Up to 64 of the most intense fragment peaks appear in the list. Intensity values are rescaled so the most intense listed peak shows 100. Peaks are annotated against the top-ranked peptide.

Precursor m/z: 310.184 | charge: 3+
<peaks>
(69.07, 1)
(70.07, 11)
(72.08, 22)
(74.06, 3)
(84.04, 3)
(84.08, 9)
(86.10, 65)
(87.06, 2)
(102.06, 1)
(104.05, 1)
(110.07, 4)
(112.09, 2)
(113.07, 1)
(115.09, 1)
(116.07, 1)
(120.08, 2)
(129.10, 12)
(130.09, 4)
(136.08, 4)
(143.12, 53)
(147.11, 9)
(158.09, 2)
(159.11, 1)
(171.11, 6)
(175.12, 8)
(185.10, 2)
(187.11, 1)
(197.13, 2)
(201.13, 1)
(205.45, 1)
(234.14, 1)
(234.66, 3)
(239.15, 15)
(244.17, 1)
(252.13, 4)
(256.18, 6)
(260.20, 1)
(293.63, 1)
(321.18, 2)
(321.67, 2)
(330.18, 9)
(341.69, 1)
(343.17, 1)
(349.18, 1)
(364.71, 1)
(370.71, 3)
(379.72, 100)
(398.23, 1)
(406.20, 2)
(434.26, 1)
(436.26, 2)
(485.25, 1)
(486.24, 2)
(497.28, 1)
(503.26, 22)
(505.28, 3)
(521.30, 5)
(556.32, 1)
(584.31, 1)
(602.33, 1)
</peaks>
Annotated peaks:
- 175.12: y1 +R
- 349.18: y3 +SS
- 406.20: y4 +G
- 503.26: y5 +P
- 252.13: y5 2+
- 330.18: y6 2+ +R
- 379.72: y7 2+ +V
- 436.26: y8 2+ +L
- 171.11: b2 +GL
- 158.09: y1-NH3
- 485.25: y5-H2O
- 486.24: y5-NH3
- 321.18: y6-H2O 2+
- 321.67: y6-NH3 2+
- 370.71: y7-H2O 2+
- 143.12: a2
- 256.18: internal-VR
- 70.07: imm. P
- 72.08: imm. V
- 86.10: imm. L/I
- 112.09: imm. R-NH3
Candidates, best first:
1. GLVRPGSSR (very high, 99%)
Modifications: none
Chemical formula: C38H69N15O12
Calculated mass: 927.5250 Da
Matched intensity: 75%
Backbone bonds with an ion: 7 of 8
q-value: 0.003
From protein: YLP motif-containing protein 1 (YLPM1, P49750)
Location: 1082-1090
Protein's organism: Homo sapiens
Observed mass: 927.530 Da
Order not shown by the fragments: none

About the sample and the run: The sample under study is from Homo sapiens. Digestion protease: trypsin. Instrument: Q Exactive HF, HCD.